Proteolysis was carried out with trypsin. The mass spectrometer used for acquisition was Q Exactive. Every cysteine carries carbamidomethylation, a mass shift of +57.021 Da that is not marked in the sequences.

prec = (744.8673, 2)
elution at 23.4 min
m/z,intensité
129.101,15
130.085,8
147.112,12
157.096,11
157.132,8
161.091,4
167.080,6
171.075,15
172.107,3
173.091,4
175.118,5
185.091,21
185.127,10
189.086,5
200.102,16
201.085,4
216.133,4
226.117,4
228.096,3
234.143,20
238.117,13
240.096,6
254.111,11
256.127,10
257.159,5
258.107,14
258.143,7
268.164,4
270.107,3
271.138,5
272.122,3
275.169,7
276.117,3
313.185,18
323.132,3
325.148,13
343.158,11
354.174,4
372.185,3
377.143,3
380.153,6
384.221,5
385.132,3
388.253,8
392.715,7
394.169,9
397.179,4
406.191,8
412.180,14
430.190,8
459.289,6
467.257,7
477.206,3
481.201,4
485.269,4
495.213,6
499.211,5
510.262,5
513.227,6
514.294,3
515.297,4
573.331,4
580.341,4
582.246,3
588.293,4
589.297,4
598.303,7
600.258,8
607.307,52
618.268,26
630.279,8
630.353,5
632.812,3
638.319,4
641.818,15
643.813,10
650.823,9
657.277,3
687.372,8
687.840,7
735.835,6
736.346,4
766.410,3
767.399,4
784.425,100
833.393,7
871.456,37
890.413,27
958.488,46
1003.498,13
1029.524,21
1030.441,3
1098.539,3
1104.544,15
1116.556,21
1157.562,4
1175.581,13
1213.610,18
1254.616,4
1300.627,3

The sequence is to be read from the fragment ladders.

Precursor neutral mass is 1487.720 Da (m/z 744.8673, charge state 2+).

y series, read from the C-terminus, beginning at water plus a proton (19.018):
y1 147.112: +128.094 = K
y2 275.169: +128.057 = Q
y3 388.253: +113.084 = L/I
y4 459.289: +71.036 = A
y5 573.331: +114.042 = N
y6 630.353: +57.022 = G
y7 687.372: +57.019 = G
y8 784.425: +97.053 = P
y9 871.456: +87.031 = S
y10 958.488: +87.032 = S
y11 1029.524: +71.036 = A
y12 1116.556: +87.032 = S
y13 1213.610: +97.054 = P
y14 1300.627: +87.017 = S
What is left from the last y ion to MH+: 188.10 = residues not identified by this step

The b-ion series, read from the N-terminus, with a start of 1.007 (one proton):
b2 189.086: +188.079 = a gap that fits G + M, or S + T (order open)
b3 276.117: +87.031 = S
b? 618.268: +342.151 = residues not identified by this step
b? 1030.441: +412.173 = residues not identified by this step

Partial sequence: [188.079]SPSASSPGGNALQK. L stands for leucine or isoleucine, which have the same mass.

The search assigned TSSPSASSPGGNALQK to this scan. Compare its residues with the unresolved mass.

Gap 188.079 -> TS (188.080)
Peptide mass: 1487.722 Da (calculated).

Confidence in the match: 99%
Marked peaks: y(1)-18 at 129.101, y(1)-17 at 130.085, y(1) at 147.112, int. SP-28 at 157.096, int. AL-28 at 157.132, a(2) at 161.091, int. SP-18 at 167.080, b(2)-18 at 171.075, int. SP at 185.091, int. AL at 185.127, b(2) at 189.086, int. PSA-18 at 238.117, int. SSP-18 at 254.111, int. PSA at 256.127, y(2)-18 at 257.159, b(3)-18 at 258.107, y(2)-17 at 258.143, int. SSP at 272.122, y(2) at 275.169, b(3) at 276.117, int. ALQ at 313.185, int. SPSA at 343.158, y(3) at 388.253, y(8)^2 at 392.715, int. PGGNA at 397.179, int. PSASS at 430.190, y(4) at 459.289, int. PGGNAL at 510.262, b(6)-18 at 513.227, y(5) at 573.331, y(13)-18^2 at 598.303, b(7)-18 at 600.258, y(13)^2 at 607.307, b(7) at 618.268, y(6) at 630.353, y(14)-18^2 at 641.818, y(14)^2 at 650.823, y(7) at 687.372, precursor-17^2 at 736.346, y(8)-17 at 767.399, y(8) at 784.425, y(9) at 871.456, y(10) at 958.488, y(11) at 1029.524, b(12) at 1030.441, y(12)-18 at 1098.539, y(12) at 1116.556, y(13) at 1213.610, y(14) at 1300.627